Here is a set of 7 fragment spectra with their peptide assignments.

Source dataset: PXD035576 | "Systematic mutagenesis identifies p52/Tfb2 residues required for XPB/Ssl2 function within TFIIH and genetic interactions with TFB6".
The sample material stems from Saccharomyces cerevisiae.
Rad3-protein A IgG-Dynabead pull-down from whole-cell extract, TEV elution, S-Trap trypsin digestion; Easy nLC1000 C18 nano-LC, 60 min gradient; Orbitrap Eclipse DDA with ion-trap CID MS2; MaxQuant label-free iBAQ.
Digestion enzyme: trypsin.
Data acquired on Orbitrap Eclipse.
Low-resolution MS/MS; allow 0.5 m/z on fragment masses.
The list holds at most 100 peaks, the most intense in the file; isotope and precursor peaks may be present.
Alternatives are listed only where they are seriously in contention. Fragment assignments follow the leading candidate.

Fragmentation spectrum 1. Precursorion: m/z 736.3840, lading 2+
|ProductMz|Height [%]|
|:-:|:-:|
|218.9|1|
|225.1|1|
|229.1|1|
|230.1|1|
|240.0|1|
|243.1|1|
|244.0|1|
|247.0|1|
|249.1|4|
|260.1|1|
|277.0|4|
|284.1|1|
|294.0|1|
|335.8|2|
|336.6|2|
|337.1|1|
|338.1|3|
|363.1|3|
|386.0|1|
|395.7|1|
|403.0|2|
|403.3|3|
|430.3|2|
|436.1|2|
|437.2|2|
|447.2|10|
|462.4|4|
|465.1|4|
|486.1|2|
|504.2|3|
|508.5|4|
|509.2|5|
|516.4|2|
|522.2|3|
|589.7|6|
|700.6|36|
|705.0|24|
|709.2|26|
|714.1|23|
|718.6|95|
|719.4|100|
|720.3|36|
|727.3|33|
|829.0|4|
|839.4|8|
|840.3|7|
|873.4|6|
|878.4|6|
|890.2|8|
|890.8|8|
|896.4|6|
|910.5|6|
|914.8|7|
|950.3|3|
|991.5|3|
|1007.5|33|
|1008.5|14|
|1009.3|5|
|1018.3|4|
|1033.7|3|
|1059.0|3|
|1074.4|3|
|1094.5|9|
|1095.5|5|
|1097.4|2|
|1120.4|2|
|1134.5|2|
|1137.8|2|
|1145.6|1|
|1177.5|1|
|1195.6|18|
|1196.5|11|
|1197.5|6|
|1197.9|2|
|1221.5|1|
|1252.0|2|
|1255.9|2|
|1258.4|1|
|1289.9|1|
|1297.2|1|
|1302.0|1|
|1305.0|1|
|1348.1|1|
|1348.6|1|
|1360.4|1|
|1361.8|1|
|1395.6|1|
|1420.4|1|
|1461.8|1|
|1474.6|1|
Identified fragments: 338.1: y2, 522.2: y4, 839.4: y7, 910.5: y8, 1007.5: y9, 1094.5: y10, 1195.6: y11, 277.0: b2, 465.1: b4, 950.3: b9, 1134.5: b11, 447.2: b4-H2O, 249.1: a2, 727.3: parent-H2O++, 1008.5: y9 isotope, 1095.5: y10 isotope, 1196.5: y11 isotope
First choice: LYTSPATCLAIYR (90%)
Protein match: General transcription and DNA repair factor IIH subunit TFB2 (TFB2, Q02939)
Protein's organism: Saccharomyces cerevisiae
Observed mass: 1470.753 Da

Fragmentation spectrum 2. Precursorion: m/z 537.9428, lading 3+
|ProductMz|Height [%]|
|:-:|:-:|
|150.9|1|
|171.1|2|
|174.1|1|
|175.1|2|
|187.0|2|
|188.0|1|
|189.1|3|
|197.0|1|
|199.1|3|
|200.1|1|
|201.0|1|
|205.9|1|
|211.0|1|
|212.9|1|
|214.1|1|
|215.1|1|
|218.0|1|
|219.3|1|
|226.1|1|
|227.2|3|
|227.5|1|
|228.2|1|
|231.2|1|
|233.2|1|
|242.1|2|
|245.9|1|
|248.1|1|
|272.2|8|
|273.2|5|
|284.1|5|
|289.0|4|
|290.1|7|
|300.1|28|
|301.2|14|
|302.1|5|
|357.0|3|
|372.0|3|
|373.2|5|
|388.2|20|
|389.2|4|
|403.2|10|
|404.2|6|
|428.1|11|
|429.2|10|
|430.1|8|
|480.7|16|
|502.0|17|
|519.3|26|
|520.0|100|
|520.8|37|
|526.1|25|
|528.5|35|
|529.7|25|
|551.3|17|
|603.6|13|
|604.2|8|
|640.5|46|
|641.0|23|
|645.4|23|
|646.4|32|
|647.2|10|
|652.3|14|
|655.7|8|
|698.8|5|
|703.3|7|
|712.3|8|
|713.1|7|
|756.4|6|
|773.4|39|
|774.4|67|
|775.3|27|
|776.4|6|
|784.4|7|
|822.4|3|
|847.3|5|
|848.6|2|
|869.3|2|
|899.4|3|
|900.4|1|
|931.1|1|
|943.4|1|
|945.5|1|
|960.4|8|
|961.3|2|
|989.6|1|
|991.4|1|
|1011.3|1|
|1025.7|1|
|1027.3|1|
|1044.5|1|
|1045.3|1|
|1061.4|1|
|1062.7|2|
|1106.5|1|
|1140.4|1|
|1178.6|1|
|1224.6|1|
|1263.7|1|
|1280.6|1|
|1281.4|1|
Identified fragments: 289.0: y2, 388.2: y3, 551.3: y4, 652.3: y5, 822.4: y7, 655.7: y13++, 712.3: y14++, 189.1: b2, 373.2: b4, 847.3: b10, 960.4: b11, 480.7: b11++, 272.2: y2-NH3, 703.3: y14-H2O++, 284.1: b3-H2O, 603.6: b13-H2O++, 389.2: y3 isotope, 961.3: b11 isotope
First choice: STLAGAMSAGLTYVNR (90%)
Chemical formula: C68H114N20O23S
Theoretical neutral mass: 1610.8086 Da
Precursor mass error: -1.3 ppm
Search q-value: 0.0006
Protein match: General transcription and DNA repair factor IIH subunit TFB4 (TFB4, Q12004)
Protein's organism: Saccharomyces cerevisiae
Observed mass: 1610.807 Da

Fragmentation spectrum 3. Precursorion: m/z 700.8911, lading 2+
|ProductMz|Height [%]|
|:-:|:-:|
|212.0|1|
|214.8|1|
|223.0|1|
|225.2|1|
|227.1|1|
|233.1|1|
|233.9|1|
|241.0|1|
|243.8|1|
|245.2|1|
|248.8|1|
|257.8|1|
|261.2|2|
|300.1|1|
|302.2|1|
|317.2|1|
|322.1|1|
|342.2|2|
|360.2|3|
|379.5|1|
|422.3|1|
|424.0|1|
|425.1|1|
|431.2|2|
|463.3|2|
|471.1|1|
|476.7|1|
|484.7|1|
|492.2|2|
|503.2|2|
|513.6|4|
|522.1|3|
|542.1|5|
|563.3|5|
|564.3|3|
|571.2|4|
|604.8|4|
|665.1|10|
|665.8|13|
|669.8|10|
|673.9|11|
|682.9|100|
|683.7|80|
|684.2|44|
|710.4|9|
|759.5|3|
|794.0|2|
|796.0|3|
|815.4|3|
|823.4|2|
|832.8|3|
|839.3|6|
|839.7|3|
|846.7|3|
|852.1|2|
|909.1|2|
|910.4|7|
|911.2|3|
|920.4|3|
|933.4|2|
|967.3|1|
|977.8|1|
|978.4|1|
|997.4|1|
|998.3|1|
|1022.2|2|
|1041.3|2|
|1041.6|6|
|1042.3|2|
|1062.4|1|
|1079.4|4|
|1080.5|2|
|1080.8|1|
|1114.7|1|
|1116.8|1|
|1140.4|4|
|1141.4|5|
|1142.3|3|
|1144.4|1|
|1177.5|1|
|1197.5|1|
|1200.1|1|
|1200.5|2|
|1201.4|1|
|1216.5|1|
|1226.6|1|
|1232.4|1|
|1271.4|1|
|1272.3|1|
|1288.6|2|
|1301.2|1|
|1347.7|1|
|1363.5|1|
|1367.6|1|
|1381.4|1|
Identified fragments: 563.3: y4, 710.4: y5, 823.4: y6, 910.4: y7, 1041.6: y8, 1140.4: y9, 261.2: b2, 360.2: b3, 1079.4: b9, 911.2: y7 isotope, 1080.5: b9 isotope
First choice: FLVMSLFQIFR (90%)
Chemical formula: C69H105N15O14S
Theoretical neutral mass: 1399.7686 Da
Precursor mass error: -0.7 ppm
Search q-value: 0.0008
Protein match: Nucleolar complex protein 4 (NOC4, Q06512)
Protein's organism: Saccharomyces cerevisiae
Observed mass: 1399.768 Da

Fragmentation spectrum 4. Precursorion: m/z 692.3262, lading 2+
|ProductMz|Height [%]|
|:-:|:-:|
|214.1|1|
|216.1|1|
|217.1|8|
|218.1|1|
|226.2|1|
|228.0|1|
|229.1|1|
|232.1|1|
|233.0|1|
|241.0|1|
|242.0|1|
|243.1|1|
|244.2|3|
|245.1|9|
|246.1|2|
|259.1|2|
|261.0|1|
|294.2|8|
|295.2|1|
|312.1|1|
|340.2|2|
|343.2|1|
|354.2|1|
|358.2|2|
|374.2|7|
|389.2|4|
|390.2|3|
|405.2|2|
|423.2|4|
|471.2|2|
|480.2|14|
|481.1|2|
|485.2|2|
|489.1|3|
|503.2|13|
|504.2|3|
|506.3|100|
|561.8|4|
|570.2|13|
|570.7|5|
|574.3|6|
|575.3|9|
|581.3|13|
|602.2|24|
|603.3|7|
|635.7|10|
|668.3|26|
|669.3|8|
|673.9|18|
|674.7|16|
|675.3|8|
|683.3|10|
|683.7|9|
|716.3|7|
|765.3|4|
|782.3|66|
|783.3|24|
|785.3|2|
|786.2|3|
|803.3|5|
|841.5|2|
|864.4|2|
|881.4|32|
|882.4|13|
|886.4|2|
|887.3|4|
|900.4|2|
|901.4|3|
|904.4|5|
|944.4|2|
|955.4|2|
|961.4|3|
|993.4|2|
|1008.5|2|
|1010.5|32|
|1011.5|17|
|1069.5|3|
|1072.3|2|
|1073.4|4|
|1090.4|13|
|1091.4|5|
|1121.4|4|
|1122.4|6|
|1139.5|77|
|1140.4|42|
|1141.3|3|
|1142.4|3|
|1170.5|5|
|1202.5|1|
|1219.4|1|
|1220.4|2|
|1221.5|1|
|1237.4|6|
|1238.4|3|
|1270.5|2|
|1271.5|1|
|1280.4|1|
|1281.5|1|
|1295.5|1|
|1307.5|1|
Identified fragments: 294.2: y2, 423.2: y3, 480.2: y4, 581.3: y5, 668.3: y6, 782.3: y7, 881.4: y8, 1010.5: y9, 1139.5: y10, 570.2: y10++, 635.7: y11++, 245.1: b2, 374.2: b3, 503.2: b4, 602.2: b5, 716.3: b6, 803.3: b7, 904.4: b8, 961.4: b9, 1090.4: b10, 1237.4: b11, 765.3: y7-NH3, 864.4: y8-NH3, 993.4: y9-NH3, 1121.4: y10-H2O, 1122.4: y10-NH3, 786.2: b7-NH3, 886.4: b8-H2O, 887.3: b8-NH3, 1073.4: b10-NH3, 217.1: a2, 574.3: a5, 683.3: parent-H2O++, 481.1: y4 isotope, 504.2: b4 isotope, 603.3: b5 isotope, 669.3: y6 isotope, 783.3: y7 isotope, 882.4: y8 isotope, 1011.5: y9 isotope, 1091.4: b10 isotope, 1140.4: y10 isotope, 1238.4: b11 isotope
First choice: LMEEVNSTGEFK (99%)
Chemical formula: C59H94N14O22S
Theoretical neutral mass: 1382.6388 Da
Precursor mass error: -0.7 ppm
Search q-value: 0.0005
Protein match: General transcription and DNA repair factor IIH subunit TFB2 (TFB2, Q02939)
Protein's organism: Saccharomyces cerevisiae
Observed mass: 1382.638 Da

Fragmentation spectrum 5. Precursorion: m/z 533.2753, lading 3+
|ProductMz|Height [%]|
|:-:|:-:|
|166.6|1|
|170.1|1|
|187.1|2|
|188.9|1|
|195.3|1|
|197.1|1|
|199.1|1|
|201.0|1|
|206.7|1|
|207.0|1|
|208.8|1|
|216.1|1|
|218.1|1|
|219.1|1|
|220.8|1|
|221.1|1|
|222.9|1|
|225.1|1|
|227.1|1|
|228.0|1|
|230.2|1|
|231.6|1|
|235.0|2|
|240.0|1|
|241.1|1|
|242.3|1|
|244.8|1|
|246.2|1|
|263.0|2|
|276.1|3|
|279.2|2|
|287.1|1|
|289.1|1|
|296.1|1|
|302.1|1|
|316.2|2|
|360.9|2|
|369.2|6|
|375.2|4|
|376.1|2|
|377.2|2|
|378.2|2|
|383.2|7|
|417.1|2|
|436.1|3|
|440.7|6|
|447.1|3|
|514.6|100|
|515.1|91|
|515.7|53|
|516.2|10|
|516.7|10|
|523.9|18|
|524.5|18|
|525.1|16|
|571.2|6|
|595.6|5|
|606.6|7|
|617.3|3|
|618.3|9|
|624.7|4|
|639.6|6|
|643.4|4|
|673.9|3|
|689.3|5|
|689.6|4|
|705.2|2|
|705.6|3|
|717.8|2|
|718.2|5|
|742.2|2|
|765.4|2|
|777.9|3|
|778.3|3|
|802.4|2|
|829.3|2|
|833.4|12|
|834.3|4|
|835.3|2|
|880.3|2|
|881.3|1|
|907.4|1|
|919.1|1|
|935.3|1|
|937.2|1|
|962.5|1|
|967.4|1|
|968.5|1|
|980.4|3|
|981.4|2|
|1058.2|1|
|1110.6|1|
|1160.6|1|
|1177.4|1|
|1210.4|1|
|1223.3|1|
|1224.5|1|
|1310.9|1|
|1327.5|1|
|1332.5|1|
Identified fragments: 375.2: y3, 718.2: y6, 833.4: y7, 417.1: y7++, 980.4: y8, 618.3: b5, 383.2: b6++, 440.7: b7++, 834.3: y7 isotope, 981.4: y8 isotope
First choice: FKTQIFDDVEVEK (90%)
Chemical formula: C73H112N16O24
Theoretical neutral mass: 1596.8035 Da
Precursor mass error: +0.3 ppm
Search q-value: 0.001
Protein match: RNA polymerase II transcription factor B subunit 3 (TFB3, Q03290)
Protein's organism: Saccharomyces cerevisiae
Observed mass: 1596.804 Da

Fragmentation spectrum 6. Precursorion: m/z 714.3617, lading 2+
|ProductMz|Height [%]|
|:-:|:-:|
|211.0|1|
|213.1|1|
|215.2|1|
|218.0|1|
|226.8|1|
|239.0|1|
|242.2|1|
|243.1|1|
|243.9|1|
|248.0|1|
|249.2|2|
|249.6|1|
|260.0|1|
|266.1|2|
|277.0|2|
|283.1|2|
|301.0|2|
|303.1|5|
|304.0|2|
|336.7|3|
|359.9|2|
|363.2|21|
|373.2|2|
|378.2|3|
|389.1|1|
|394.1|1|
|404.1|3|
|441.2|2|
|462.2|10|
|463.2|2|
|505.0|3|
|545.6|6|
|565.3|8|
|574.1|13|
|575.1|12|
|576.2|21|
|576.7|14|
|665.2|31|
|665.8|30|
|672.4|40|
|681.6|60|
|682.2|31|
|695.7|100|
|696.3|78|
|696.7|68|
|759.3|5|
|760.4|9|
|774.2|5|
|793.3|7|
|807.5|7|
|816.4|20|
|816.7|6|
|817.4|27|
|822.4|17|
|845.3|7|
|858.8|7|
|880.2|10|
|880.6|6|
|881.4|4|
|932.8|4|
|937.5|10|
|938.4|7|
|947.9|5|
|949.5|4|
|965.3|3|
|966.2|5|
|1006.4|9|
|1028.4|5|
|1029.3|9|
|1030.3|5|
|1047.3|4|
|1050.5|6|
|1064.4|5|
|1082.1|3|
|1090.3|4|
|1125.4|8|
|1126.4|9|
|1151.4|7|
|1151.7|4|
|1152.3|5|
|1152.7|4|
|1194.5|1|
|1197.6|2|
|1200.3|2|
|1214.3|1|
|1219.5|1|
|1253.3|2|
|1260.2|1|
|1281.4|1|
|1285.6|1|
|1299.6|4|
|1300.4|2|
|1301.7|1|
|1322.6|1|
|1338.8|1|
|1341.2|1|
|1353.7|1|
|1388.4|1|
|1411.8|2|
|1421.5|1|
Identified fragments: 303.1: y2, 565.3: y4, 822.4: y6, 937.5: y7, 1050.5: y8, 1151.7: y9, 576.2: y9++, 277.0: b2, 378.2: b3, 1125.4: b9, 845.3: b7-H2O, 249.2: a2, 938.4: y7 isotope
First choice: YLTLDQEFDRK (90%)
Chemical formula: C64H98N16O21
Theoretical neutral mass: 1426.7092 Da
Precursor mass error: -0.3 ppm
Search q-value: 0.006
Protein match: General transcription and DNA repair factor IIH subunit TFB1 (TFB1, P32776)
Protein's organism: Saccharomyces cerevisiae
Observed mass: 1426.709 Da

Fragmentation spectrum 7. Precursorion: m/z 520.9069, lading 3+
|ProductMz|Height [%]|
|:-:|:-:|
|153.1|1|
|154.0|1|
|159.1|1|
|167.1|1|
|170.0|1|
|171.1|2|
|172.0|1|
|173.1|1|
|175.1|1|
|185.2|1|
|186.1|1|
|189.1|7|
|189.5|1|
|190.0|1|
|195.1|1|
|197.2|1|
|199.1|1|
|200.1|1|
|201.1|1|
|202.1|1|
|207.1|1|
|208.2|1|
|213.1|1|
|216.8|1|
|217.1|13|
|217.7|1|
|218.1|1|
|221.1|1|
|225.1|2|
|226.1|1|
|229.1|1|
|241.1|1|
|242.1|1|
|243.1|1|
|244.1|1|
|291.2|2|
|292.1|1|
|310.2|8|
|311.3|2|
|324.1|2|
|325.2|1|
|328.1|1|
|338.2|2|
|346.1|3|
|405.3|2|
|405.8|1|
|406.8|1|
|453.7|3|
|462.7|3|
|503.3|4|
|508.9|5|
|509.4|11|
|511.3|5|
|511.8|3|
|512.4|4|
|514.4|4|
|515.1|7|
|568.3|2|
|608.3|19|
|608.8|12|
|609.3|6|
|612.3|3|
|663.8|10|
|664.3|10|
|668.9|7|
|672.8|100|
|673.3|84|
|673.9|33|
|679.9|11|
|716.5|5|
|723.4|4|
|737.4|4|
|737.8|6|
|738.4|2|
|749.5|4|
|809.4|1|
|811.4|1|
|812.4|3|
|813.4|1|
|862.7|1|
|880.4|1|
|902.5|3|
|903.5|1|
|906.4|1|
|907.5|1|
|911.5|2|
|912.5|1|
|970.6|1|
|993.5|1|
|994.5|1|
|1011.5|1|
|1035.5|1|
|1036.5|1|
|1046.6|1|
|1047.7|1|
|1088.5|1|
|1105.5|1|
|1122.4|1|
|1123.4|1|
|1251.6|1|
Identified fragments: 310.2: y2, 568.3: y4, 405.3: y6++, 462.7: y7++, 608.3: y9++, 672.8: y10++, 737.4: y11++, 217.1: b2, 346.1: b3, 509.4: b4, 663.8: y10-H2O++, 189.1: a2, 515.1: parent-H2O+++
First choice: SEEYQDKLEEYK (99%)
Chemical formula: C68H101N15O27
Theoretical neutral mass: 1559.6991 Da
Precursor mass error: -0.2 ppm
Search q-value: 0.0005
Protein match: Putative ATP-dependent RNA helicase YLR419W (YLR419W, Q06698)
Protein's organism: Saccharomyces cerevisiae
Observed mass: 1559.699 Da